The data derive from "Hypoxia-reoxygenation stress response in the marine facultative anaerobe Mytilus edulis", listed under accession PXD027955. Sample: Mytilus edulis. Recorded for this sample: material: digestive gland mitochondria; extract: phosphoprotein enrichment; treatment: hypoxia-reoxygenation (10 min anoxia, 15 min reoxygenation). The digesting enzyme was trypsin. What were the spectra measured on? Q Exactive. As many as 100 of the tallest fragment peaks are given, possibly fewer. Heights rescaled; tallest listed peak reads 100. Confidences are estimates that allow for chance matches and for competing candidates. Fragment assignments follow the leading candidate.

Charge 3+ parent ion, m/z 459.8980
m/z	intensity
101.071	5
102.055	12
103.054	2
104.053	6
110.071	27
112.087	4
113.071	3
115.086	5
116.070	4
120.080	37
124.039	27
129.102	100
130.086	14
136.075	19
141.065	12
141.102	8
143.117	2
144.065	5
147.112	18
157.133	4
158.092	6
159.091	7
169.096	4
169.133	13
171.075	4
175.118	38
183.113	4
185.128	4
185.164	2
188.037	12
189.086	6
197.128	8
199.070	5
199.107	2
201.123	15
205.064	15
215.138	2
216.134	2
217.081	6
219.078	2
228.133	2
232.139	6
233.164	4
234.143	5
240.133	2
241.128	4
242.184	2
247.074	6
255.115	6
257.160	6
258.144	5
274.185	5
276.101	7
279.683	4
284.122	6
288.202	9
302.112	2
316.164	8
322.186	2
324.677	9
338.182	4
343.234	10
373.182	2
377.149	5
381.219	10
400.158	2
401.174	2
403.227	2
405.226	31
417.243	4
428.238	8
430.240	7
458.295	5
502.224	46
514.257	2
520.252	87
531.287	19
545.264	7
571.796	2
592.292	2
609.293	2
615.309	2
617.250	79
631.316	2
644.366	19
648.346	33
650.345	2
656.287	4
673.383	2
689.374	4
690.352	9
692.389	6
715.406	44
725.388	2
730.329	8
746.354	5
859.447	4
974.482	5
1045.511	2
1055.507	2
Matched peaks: y1 at 175.118, y2 at 274.185, y3 at 405.226, y4 at 520.252, y5 at 648.346, y5++ at 324.677, y6++ at 381.219, b2 at 217.081, b3 at 373.182, b4 at 502.224, b5 at 617.250, b6 at 730.329, y1-NH3 at 158.092, y2-NH3 at 257.160, y5-NH3 at 631.316, y5-NH3++ at 316.164, b2-H2O at 199.070, a2 at 189.086, int RED at 401.174, int REDI at 514.257, E immonium at 102.055, M immonium at 104.053, R-NH3 immonium at 112.087
Candidate: DTREDIKDMVR, secure
Modifications: none; Share of listed intensity explained: 39%; Backbone bonds with an ion: 9 of 10; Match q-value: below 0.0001; Measured neutral mass: 1376.672 Da; Stretches of unproven order: D1-T2